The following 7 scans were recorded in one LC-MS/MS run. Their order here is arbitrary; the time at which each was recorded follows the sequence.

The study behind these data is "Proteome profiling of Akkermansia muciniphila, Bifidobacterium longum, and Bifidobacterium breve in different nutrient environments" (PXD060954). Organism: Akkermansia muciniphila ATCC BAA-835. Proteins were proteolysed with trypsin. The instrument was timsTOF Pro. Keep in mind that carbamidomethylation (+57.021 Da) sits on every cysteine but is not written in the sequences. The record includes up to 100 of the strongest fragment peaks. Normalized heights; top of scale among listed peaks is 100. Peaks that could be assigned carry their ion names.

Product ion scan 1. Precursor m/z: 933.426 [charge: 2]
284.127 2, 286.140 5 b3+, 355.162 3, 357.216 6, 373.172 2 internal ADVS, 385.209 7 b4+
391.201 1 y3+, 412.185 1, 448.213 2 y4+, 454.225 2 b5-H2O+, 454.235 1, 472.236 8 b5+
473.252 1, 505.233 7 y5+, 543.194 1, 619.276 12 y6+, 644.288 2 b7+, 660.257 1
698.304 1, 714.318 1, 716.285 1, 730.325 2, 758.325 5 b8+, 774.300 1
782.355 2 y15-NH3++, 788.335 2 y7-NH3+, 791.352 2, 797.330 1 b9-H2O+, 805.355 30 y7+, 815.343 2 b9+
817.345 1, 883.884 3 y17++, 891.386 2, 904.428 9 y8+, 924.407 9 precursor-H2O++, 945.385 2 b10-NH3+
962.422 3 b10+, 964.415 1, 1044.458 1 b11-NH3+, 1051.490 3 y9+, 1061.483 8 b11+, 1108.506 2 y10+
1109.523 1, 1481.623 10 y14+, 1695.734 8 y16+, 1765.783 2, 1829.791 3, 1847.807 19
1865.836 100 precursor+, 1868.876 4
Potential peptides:
#1 VADVSGDNGFVWNGGTDR | 0.99
Retention time: 16.4 min

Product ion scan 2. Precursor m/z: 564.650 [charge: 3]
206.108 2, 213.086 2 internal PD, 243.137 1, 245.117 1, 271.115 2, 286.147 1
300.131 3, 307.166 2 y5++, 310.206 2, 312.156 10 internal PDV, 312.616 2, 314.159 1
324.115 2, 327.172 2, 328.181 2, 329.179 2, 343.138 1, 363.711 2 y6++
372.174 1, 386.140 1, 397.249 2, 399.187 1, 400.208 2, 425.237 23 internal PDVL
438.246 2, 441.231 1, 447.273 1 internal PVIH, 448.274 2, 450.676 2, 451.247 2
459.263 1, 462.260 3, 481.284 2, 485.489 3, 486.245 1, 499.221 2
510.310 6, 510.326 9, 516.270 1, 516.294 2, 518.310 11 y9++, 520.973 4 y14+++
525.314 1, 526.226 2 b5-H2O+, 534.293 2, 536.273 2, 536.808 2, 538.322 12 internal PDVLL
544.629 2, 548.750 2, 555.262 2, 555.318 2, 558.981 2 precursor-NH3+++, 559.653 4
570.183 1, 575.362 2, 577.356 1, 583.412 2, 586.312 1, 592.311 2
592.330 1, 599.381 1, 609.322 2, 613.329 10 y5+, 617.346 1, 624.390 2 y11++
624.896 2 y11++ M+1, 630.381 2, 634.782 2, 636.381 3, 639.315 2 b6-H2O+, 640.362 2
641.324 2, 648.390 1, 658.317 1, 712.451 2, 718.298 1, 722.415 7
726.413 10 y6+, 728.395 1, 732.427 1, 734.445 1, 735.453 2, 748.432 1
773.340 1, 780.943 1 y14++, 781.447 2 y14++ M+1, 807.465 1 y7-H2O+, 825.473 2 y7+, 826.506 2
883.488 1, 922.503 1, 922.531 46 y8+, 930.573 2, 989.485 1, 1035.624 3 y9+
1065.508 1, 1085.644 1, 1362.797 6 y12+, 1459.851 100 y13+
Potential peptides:
#1 MTPDVLLPVIHSIEK | 0.99
Retention time: 23.1 min

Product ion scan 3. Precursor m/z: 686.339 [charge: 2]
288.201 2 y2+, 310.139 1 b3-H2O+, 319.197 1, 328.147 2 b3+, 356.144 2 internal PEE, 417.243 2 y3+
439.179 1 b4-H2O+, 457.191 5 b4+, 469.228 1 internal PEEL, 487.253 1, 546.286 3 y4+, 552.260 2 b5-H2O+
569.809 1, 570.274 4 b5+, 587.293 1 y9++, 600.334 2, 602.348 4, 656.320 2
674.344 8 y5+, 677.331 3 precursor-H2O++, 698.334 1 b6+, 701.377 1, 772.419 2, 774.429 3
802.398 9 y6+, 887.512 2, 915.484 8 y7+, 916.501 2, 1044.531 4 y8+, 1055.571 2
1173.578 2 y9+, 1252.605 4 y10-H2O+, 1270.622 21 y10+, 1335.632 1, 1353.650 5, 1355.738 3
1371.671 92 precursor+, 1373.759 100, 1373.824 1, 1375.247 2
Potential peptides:
#1 TPEELQQEELR | 0.99
Retention time: 12.0 min

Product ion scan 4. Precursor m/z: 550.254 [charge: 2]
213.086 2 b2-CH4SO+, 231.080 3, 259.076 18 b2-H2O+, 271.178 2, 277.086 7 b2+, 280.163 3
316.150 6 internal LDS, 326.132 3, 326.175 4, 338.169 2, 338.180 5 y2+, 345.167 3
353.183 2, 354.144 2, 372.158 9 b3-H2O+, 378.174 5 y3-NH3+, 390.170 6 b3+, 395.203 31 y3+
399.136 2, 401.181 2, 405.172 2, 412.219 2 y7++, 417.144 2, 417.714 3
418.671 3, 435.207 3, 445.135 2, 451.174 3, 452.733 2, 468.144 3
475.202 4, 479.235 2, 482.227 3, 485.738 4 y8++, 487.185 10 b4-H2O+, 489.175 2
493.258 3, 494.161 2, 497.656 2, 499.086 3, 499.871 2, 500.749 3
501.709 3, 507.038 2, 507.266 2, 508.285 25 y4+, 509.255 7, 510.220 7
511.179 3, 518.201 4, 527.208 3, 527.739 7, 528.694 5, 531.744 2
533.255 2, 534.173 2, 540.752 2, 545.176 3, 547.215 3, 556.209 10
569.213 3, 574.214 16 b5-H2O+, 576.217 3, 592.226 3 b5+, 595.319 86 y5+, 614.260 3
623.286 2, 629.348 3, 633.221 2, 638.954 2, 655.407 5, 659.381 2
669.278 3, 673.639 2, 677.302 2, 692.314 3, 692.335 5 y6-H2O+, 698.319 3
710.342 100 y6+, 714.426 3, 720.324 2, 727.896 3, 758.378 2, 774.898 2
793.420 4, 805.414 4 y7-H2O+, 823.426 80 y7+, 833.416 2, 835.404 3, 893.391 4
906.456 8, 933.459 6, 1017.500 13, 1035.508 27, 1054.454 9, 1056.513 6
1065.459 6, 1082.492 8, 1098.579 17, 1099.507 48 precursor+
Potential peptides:
#1 EM[+15.9949]LDSLGYR | 0.99
Retention time: 13.1 min

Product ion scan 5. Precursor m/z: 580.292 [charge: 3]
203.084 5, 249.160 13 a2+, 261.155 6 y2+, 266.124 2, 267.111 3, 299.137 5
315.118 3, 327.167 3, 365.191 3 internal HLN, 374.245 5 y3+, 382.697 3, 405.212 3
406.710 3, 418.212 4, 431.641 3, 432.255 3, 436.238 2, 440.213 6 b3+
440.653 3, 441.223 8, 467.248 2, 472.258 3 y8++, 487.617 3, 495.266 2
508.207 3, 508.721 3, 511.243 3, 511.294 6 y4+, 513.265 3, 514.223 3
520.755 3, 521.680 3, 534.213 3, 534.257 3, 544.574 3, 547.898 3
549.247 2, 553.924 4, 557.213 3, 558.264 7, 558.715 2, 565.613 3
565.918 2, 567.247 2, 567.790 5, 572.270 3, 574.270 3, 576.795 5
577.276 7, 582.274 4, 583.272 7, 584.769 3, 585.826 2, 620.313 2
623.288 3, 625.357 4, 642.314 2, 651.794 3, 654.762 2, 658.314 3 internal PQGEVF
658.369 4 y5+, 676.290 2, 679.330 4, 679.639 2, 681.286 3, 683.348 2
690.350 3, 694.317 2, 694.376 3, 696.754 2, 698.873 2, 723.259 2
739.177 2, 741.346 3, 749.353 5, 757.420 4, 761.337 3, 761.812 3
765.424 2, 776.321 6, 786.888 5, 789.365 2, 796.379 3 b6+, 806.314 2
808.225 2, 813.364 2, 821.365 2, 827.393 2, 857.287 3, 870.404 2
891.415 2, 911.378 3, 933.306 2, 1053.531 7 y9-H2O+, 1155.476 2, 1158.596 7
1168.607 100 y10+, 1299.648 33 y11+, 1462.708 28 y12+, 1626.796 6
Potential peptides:
#1 LYYMPQGEVFHLNK | 0.99
Retention time: 18.7 min

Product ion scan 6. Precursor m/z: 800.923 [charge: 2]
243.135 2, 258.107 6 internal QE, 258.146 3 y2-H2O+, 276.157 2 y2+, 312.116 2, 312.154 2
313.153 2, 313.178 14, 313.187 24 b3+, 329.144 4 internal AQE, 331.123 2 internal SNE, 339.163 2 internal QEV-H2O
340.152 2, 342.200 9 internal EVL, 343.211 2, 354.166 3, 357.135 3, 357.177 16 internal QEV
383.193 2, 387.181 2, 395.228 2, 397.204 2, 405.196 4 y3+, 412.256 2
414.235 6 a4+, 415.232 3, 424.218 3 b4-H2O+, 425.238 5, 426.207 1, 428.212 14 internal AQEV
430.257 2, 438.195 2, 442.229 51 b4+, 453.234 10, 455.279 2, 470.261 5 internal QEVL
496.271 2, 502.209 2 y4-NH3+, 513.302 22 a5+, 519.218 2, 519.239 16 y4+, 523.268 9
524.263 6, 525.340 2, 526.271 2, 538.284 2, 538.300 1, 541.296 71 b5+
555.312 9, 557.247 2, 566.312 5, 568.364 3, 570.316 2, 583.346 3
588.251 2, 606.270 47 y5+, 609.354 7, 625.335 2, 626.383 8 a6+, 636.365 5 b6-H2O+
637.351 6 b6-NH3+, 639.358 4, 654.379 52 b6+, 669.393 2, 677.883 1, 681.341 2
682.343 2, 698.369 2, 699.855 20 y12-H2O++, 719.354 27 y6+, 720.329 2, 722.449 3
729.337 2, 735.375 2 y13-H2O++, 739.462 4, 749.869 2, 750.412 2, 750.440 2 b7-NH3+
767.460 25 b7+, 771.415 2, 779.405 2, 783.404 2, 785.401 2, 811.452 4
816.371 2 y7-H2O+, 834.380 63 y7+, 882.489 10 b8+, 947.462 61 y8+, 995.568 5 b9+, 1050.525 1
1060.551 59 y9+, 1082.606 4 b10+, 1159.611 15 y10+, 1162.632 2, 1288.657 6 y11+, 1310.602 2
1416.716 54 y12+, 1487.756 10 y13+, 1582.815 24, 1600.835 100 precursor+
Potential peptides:
#1 LAQEVLLDISNEEK | 0.99
Retention time: 19.0 min

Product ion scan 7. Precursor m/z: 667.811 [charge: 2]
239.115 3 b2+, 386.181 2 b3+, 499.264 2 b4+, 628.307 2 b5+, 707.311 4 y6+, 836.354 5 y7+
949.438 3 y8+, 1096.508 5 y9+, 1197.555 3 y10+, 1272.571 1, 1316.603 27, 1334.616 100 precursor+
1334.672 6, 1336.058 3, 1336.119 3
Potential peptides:
#1 HTFIEGSICDR | 0.99
Retention time: 12.6 min